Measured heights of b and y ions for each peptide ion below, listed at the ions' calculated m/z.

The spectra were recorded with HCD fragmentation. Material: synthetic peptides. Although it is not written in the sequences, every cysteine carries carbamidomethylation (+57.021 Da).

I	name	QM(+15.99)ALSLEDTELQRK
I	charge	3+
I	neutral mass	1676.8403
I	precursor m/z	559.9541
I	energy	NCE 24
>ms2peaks
{276.1013, 4} (b2)
{387.7271, 8} (y6++)
{445.2405, 4} (y7++)
{509.7618, 8} (y8++)
{544.3566, 4} (y4)
{566.3038, 20} (y9++)
{609.8199, 100} (y10++)
{666.3619, 31} (y11++)
{673.3992, 2} (y5)
{701.8804, 65} (y12++)
{774.4468, 2} (y6)
{775.3981, 4} (y13++)
{889.4738, 4} (y7)
//

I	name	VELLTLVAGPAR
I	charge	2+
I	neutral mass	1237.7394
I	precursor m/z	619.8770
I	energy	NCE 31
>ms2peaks
{175.1190, 7} (y1)
{229.1183, 93} (b2)
{342.2024, 60} (b3)
{343.2088, 16} (y3)
{400.2303, 60} (y4)
{455.2864, 8} (b4)
{471.2674, 63} (y5)
{556.3341, 9} (b5)
{570.3358, 72} (y6)
{669.4182, 6} (b6)
{683.4199, 48} (y7)
{768.4866, 2} (b7)
{784.4676, 100} (y8)
{897.5516, 42} (y9)
{1010.6357, 31} (y10)
{1139.6783, 3} (y11)
//

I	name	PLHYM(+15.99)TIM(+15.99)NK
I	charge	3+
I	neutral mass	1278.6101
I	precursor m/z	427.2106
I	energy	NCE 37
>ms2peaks
{147.1128, 27} (y1)
{174.6051, 8} (b3++)
{211.1441, 6} (b2)
{256.1368, 7} (b4++)
{261.1557, 44} (y2)
{329.6545, 14} (b5++)
{348.2030, 100} (b3)
{380.1783, 6} (b6++)
{408.1911, 56} (y3)
{511.2664, 23} (b4)
{521.2752, 18} (y4)
{622.3229, 14} (y5)
{658.3018, 14} (b5)
{759.3494, 11} (b6)
{769.3583, 3} (y6)
{932.4216, 1} (y7)
//

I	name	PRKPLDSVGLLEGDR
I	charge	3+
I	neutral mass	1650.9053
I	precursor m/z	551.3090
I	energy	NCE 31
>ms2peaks
{175.1190, 11} (y1)
{254.1611, 5} (b2)
{295.1506, 5} (y5++)
{296.7001, 3} (b5++)
{347.1674, 19} (y3)
{351.6927, 3} (y6++)
{354.2136, 14} (b6++)
{382.2561, 3} (b3)
{397.7296, 19} (b7++)
{429.7376, 5} (y8++)
{447.2638, 29} (b8++)
{475.7745, 18} (b9++)
{476.2100, 43} (y4)
{532.3166, 28} (b10++)
{588.8586, 8} (b11++)
{589.2940, 55} (y5)
{592.3929, 4} (b5)
{653.3799, 3} (b12++)
{702.3781, 17} (y6)
{707.4199, 13} (b6)
{739.4041, 2} (b14++)
{759.3995, 100} (y7)
{794.4519, 8} (b7)
{858.4680, 10} (y8)
{893.5203, 5} (b8)
{945.5000, 10} (y9)
{950.5418, 6} (b9)
{1060.5270, 4} (y10)
{1063.6259, 6} (b10)
//

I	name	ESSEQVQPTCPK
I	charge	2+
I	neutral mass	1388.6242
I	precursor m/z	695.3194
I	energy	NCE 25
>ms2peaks
{147.1128, 7} (y1)
{217.0819, 13} (b2)
{244.1656, 17} (y2)
{404.1962, 6} (y3)
{561.2151, 5} (b5)
{602.2966, 100} (y5)
{660.2835, 10} (b6)
{730.3552, 42} (y6)
{788.3421, 12} (b7)
{829.4236, 30} (y7)
{957.4822, 19} (y8)
{1086.5248, 7} (y9)
{1146.4731, 4} (b10)
{1173.5569, 6} (y10)
//

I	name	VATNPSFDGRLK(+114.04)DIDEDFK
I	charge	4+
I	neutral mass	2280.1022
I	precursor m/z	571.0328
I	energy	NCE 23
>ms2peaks
{147.1128, 3} (y1)
{171.1128, 34} (b2)
{272.1605, 9} (b3)
{294.1812, 26} (y2)
{383.6845, 2} (y6++)
{386.2034, 19} (b4)
{483.2562, 7} (b5)
{483.9159, 7} (y11+++)
{505.9232, 2} (b13+++)
{522.2582, 3} (y12+++)
{538.2507, 6} (y4)
{562.2669, 9} (y8++)
{570.2882, 8} (b6)
{571.2811, 100} (y13+++)
{632.6426, 98} (y15+++)
{653.2777, 10} (y5)
{663.3167, 4} (b17+++)
{670.6570, 23} (y16+++)
{704.3395, 20} (y17+++)
{725.3702, 21} (y11++)
{728.0186, 19} (y18+++)
{766.3618, 4} (y6)
{782.8837, 61} (y12++)
{856.4179, 99} (y13++)
{881.3887, 4} (y7)
{899.9340, 11} (y14++)
{948.4603, 69} (y15++)
{1005.4818, 3} (y16++)
//

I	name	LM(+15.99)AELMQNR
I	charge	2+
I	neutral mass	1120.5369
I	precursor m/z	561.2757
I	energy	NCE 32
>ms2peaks
{175.1190, 4} (y1)
{261.1267, 21} (b2)
{289.1619, 4} (y2)
{332.1638, 8} (b3)
{417.2205, 10} (y3)
{461.2065, 5} (b4)
{504.7337, 4} (y8++)
{548.2609, 22} (y4)
{661.3450, 31} (y5)
{790.3876, 26} (y6)
{861.4247, 100} (y7)
{1008.4601, 4} (y8)
//

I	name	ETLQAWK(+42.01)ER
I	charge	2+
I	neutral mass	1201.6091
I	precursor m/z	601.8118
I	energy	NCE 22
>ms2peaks
{175.1190, 9} (y1)
{231.0975, 11} (b2)
{304.1616, 21} (y2)
{344.1816, 6} (b3)
{430.2247, 16} (y6++)
{472.2402, 12} (b4)
{474.2671, 52} (y3)
{486.7667, 37} (y7++)
{537.2905, 4} (y8++)
{543.2773, 14} (b5)
{660.3464, 86} (y4)
{729.3566, 5} (b6)
{731.3835, 100} (y5)
{859.4421, 45} (y6)
{899.4622, 3} (b7)
{972.5261, 17} (y7)
{1028.5048, 2} (b8)
//